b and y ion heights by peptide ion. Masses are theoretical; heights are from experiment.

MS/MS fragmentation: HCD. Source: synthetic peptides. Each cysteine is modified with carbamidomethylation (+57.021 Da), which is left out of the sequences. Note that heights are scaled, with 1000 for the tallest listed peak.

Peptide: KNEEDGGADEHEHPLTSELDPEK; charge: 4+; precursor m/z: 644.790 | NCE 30
mass=147.113, height=140 "y1"
mass=243.145, height=20 "b2"
mass=276.155, height=60 "y2"
mass=337.143, height=20 "b6++"
mass=372.188, height=20 "b3"
mass=373.208, height=1000 "y3"
mass=483.527, height=30 "b13+++"
mass=488.235, height=90 "y4"
mass=511.251, height=20 "y13+++"
mass=515.878, height=70 "b14+++"
mass=553.573, height=70 "b15+++"
mass=554.265, height=50 "y14+++"
mass=564.793, height=200 "y10++"
mass=587.255, height=60 "b16+++"
mass=591.737, height=20 "b11++"
mass=601.319, height=130 "y5"
mass=616.257, height=130 "b5"
mass=654.301, height=20 "y18+++"
mass=656.258, height=120 "b12++"
mass=659.280, height=70 "b18+++"
mass=724.787, height=740 "b13++"
mass=735.317, height=280 "b20+++"
mass=735.657, height=290 "y20+++"
mass=766.373, height=70 "y13++"
mass=773.314, height=40 "b14++"
mass=801.337, height=50 "b8"
mass=816.686, height=50 "y22+++"
mass=817.394, height=270 "y7"
mass=829.856, height=90 "b15++"
mass=830.894, height=50 "y14++"
mass=880.380, height=40 "b16++"
mass=888.408, height=110 "y15++"
mass=916.364, height=140 "b9"
mass=918.441, height=630 "y8"
mass=923.926, height=50 "y16++"
mass=952.437, height=40 "y17++"
mass=980.948, height=50 "y18++"
mass=988.417, height=100 "b18++"
mass=1031.526, height=60 "y9"
mass=1038.461, height=70 "y19++"
mass=1045.407, height=40 "b10"
mass=1102.472, height=60 "b20++"
mass=1102.983, height=110 "y20++"
mass=1128.578, height=80 "y10"
mass=1311.508, height=50 "b12"

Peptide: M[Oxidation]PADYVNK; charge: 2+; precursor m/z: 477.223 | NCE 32
mass=147.113, height=500 "y1"
mass=245.095, height=350 "b2"
mass=261.156, height=1000 "y2"
mass=316.133, height=120 "b3"
mass=360.224, height=430 "y3"
mass=403.706, height=670 "y7++"
mass=431.159, height=200 "b4"
mass=523.287, height=350 "y4"
mass=594.223, height=230 "b5"
mass=638.314, height=420 "y5"
mass=709.352, height=730 "y6"
mass=806.404, height=730 "y7"

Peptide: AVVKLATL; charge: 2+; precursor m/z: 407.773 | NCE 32
mass=132.102, height=733 "y1"
mass=171.113, height=883 "b2"
mass=233.150, height=550 "y2"
mass=270.181, height=450 "b3"
mass=304.187, height=67 "y3"
mass=398.276, height=50 "b4"
mass=417.271, height=100 "y4"
mass=511.360, height=250 "b5"
mass=545.366, height=550 "y5"
mass=582.397, height=333 "b6"
mass=644.434, height=1000 "y6"
mass=683.445, height=100 "b7"
mass=743.503, height=33 "y7"

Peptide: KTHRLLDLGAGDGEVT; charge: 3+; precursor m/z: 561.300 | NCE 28
mass=120.066, height=250 "y1"
mass=219.134, height=80 "y2"
mass=432.756, height=10 "b7++"
mass=489.298, height=10 "b8++"
mass=517.809, height=20 "b9++"
mass=553.327, height=50 "b10++"
mass=581.838, height=40 "b11++"
mass=639.352, height=120 "b12++"
mass=667.862, height=200 "b13++"
mass=732.384, height=1000 "b14++"
mass=749.478, height=20 "b6"
mass=781.918, height=240 "b15++"
mass=864.505, height=30 "b7"
mass=977.589, height=10 "b8"

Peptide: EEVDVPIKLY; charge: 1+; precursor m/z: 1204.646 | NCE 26
mass=259.092, height=20 "b2"
mass=423.260, height=180 "y3"
mass=473.188, height=70 "b4"
mass=572.256, height=140 "b5"
mass=633.397, height=1000 "y5"
mass=669.309, height=50 "b6"
mass=732.465, height=260 "y6"
mass=782.393, height=60 "b7"
mass=847.492, height=30 "y7"
mass=910.488, height=40 "b8"
mass=946.561, height=40 "y8"
mass=1023.572, height=530 "b9"
mass=1075.603, height=20 "y9"

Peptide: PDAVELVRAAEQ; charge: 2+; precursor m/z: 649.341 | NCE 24
mass=147.076, height=462 "y1"
mass=213.087, height=430 "b2"
mass=276.119, height=172 "y2"
mass=284.124, height=720 "b3"
mass=337.185, height=86 "y6++"
mass=347.156, height=54 "y3"
mass=383.193, height=495 "b4"
mass=418.193, height=75 "y4"
mass=440.748, height=32 "b8++"
mass=476.267, height=43 "b9++"
mass=511.785, height=75 "b10++"
mass=512.235, height=269 "b5"
mass=543.301, height=32 "y10++"
mass=574.294, height=452 "y5"
mass=576.306, height=387 "b11++"
mass=625.319, height=269 "b6"
mass=673.363, height=419 "y6"
mass=724.388, height=129 "b7"
mass=786.447, height=441 "y7"
mass=880.489, height=129 "b8"
mass=915.489, height=1000 "y8"
mass=951.526, height=65 "b9"
mass=1014.558, height=301 "y9"
mass=1022.563, height=301 "b10"
mass=1085.595, height=355 "y10"
mass=1151.605, height=387 "b11"
mass=1200.622, height=226 "y11"

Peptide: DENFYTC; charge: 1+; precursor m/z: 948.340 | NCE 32
mass=179.048, height=280 "y1"
mass=245.077, height=480 "b2"
mass=280.096, height=340 "y2"
mass=359.120, height=1000 "b3"
mass=443.159, height=120 "y3"
mass=506.188, height=390 "b4"

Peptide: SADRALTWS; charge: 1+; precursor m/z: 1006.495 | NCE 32
mass=159.076, height=70 "b2"
mass=292.129, height=90 "y2"
mass=430.204, height=470 "b4"
mass=501.242, height=160 "b5"
mass=614.326, height=120 "b6"
mass=715.373, height=260 "b7"
mass=733.399, height=1000 "y6"
mass=848.426, height=70 "y7"
mass=901.453, height=520 "b8"
mass=919.463, height=560 "y8"

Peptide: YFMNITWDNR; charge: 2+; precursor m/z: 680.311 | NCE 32
mass=175.119, height=80 "y1"
mass=289.162, height=640 "y2"
mass=311.139, height=620 "b2"
mass=404.189, height=130 "y3"
mass=442.180, height=60 "b3"
mass=556.222, height=100 "b4"
mass=590.268, height=330 "y4"
mass=669.307, height=40 "b5"
mass=691.316, height=1000 "y5"
mass=804.400, height=340 "y6"
mass=918.443, height=620 "y7"
mass=1049.483, height=800 "y8"
mass=1196.552, height=100 "y9"

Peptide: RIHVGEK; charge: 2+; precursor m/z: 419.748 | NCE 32
mass=147.113, height=690 "y1"
mass=253.664, height=110 "b4++"
mass=270.192, height=110 "b2"
mass=276.155, height=130 "y2"
mass=282.174, height=410 "b5++"
mass=333.177, height=480 "y3"
mass=346.696, height=310 "b6++"
mass=407.251, height=1000 "b3"
mass=432.245, height=290 "y4"
mass=506.320, height=360 "b4"
mass=563.341, height=460 "b5"
mass=569.304, height=120 "y5"
mass=682.388, height=40 "y6"
mass=692.384, height=800 "b6"

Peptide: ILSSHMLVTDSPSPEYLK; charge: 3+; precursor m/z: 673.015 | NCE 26
mass=147.113, height=60 "y1"
mass=227.175, height=220 "b2"
mass=260.197, height=50 "y2"
mass=314.207, height=20 "b3"
mass=325.181, height=40 "y5++"
mass=335.173, height=20 "b6++"
mass=368.697, height=20 "y6++"
mass=391.715, height=50 "b7++"
mass=417.224, height=650 "y7++"
mass=423.260, height=50 "y3"
mass=441.249, height=60 "b8++"
mass=460.740, height=150 "y8++"
mass=491.773, height=60 "b9++"
mass=538.298, height=30 "b5"
mass=549.287, height=120 "b10++"
mass=552.303, height=10 "y4"
mass=568.777, height=20 "y10++"
mass=592.803, height=110 "b11++"
mass=641.329, height=30 "b12++"
mass=649.356, height=380 "y5"
mass=669.339, height=170 "b6"
mass=736.388, height=220 "y6"
mass=782.423, height=300 "b7"
mass=808.903, height=30 "y14++"
mass=833.440, height=1000 "y7"
mass=852.419, height=20 "y15++"
mass=881.491, height=360 "b8"
mass=895.935, height=190 "y16++"
mass=920.472, height=250 "y8"
mass=952.477, height=70 "y17++"
mass=982.539, height=80 "b9"
mass=1035.499, height=210 "y9"
mass=1097.566, height=140 "b10"
mass=1136.547, height=190 "y10"
mass=1184.598, height=120 "b11"
mass=1235.615, height=40 "y11"
mass=1348.699, height=30 "y12"
mass=1368.683, height=10 "b13"

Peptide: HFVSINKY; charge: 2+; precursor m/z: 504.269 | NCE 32
mass=182.081, height=130 "y1"
mass=285.135, height=1000 "b2"
mass=310.176, height=300 "y2"
mass=384.203, height=330 "b3"
mass=413.732, height=20 "b7++"
mass=424.219, height=140 "y3"
mass=471.235, height=350 "b4"
mass=537.303, height=30 "y4"
mass=584.319, height=230 "b5"
mass=624.335, height=110 "y5"
mass=698.362, height=280 "b6"
mass=723.404, height=200 "y6"
mass=826.457, height=50 "b7"
mass=870.472, height=150 "y7"

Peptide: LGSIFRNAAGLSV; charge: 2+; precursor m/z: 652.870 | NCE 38
mass=118.086, height=250 "y1"
mass=171.113, height=200 "b2"
mass=205.118, height=1000 "y2"
mass=258.145, height=220 "b3"
mass=318.202, height=10 "y3"
mass=371.229, height=10 "b4"
mass=430.243, height=20 "b8++"
mass=494.272, height=20 "b10++"
mass=674.398, height=60 "b6"
mass=787.442, height=50 "y8"
mass=788.441, height=60 "b7"
mass=859.478, height=80 "b8"
mass=930.516, height=150 "b9"
mass=934.510, height=110 "y9"
mass=987.537, height=700 "b10"
mass=1047.595, height=30 "y10"
mass=1100.621, height=150 "b11"
mass=1134.627, height=30 "y11"
mass=1187.653, height=20 "b12"
mass=1191.648, height=50 "y12"

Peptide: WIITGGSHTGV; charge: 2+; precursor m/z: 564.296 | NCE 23
mass=276.155, height=10 "y3"
mass=300.171, height=600 "b2"
mass=413.255, height=110 "b3"
mass=414.714, height=40 "y9++"
mass=500.246, height=10 "y5"
mass=514.302, height=50 "b4"
mass=557.268, height=50 "y6"
mass=614.289, height=200 "y7"
mass=715.337, height=470 "y8"
mass=828.421, height=1000 "y9"
mass=852.436, height=10 "b8"
mass=941.505, height=80 "y10"